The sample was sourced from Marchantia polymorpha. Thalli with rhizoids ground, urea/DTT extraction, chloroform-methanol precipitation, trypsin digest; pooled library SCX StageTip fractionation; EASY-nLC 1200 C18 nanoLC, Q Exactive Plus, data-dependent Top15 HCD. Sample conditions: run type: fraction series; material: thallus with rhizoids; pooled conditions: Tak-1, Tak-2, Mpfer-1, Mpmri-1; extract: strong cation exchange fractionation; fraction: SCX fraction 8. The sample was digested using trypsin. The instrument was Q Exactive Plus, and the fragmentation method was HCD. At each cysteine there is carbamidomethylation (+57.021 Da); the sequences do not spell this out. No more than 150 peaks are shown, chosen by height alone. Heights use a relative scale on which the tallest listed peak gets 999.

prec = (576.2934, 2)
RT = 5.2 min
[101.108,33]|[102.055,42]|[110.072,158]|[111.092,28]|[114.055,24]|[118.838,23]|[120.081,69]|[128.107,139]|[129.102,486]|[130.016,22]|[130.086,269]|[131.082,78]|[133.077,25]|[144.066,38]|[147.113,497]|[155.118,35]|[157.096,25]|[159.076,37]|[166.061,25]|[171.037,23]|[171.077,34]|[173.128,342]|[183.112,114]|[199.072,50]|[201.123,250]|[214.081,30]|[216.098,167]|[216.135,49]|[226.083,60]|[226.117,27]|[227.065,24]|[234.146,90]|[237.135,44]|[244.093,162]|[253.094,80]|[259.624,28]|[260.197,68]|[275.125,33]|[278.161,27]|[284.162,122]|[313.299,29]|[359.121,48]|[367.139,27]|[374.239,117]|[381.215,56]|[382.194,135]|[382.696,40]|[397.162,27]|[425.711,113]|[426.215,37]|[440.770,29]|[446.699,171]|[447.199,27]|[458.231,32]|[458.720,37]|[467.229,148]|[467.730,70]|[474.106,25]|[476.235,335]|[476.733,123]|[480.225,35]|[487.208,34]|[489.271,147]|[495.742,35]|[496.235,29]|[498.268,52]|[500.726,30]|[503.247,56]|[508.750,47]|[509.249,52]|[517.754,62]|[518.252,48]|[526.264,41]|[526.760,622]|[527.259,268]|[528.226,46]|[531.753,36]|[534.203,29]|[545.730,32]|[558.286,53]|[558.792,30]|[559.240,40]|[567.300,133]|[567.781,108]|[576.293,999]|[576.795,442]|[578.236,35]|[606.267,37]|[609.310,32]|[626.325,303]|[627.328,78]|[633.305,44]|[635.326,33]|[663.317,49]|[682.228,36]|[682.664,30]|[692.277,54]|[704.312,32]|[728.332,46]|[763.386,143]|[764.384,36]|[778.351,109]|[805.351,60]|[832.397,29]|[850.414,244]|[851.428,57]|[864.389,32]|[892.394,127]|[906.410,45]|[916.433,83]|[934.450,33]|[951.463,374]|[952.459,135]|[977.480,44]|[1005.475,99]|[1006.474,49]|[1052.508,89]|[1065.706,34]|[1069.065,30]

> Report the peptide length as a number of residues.
10 residues in total.

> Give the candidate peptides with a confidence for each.
VTTSHHDNLK
Estimated confidence: secure, 99%

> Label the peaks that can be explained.
| m/z | ion |
|---|---|
| 101.108 | Imm-K |
| 110.072 | Imm-H |
| 129.102 | y1-H2O |
| 130.086 | y1-NH3 |
| 147.113 | y1 |
| 173.128 | a2 |
| 183.112 | b2-H2O |
| 201.123 | b2 |
| 253.094 | HD internal |
| 260.197 | y2 |
| 275.125 | HH internal |
| 284.162 | b3-H2O |
| 374.239 | y3 |
| 382.194 | y6++ |
| 382.696 | y6++ iso1 |
| 425.711 | y7++ |
| 426.215 | y7++ iso1 |
| 446.699 | b8++ |
| 447.199 | b8++ iso1 |
| 467.229 | y8-H2O++ |
| 467.730 | y8-H2O++ iso1 |
| 476.235 | y8++ |
| 476.733 | y8++ iso1 |
| 489.271 | y4 |
| 498.268 | a5 |
| 503.247 | b9++ |
| 517.754 | y9-H2O++ |
| 518.252 | y9-H2O++ iso1 |
| 526.264 | b5 |
| 526.760 | y9++ |
| 527.259 | y9++ iso1 |
| 567.781 | precursor-NH3++ |
| 576.293 | precursor++ |
| 576.795 | precursor++ iso1 |
| 626.325 | y5 |
| 627.328 | y5 iso1 |
| 635.326 | a6 |
| 663.317 | b6 |
| 763.386 | y6 |
| 764.384 | y6 iso1 |
| 778.351 | b7 |
| 832.397 | y7-H2O |
| 850.414 | y7 |
| 892.394 | b8 |
| 951.463 | y8 |
| 952.459 | y8 iso1 |
| 977.480 | a9 |
| 1005.475 | b9 |
| 1006.474 | b9 iso1 |
| 1052.508 | y9 |

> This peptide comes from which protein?
PHD-type domain-containing protein (Mp_1g01670, A0AAF6AKG2), residues 164 to 173.

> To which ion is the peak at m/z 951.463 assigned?
Peak m/z 951.463 -> y8: the last 8 residues (TSHHDNLK), charge 1+.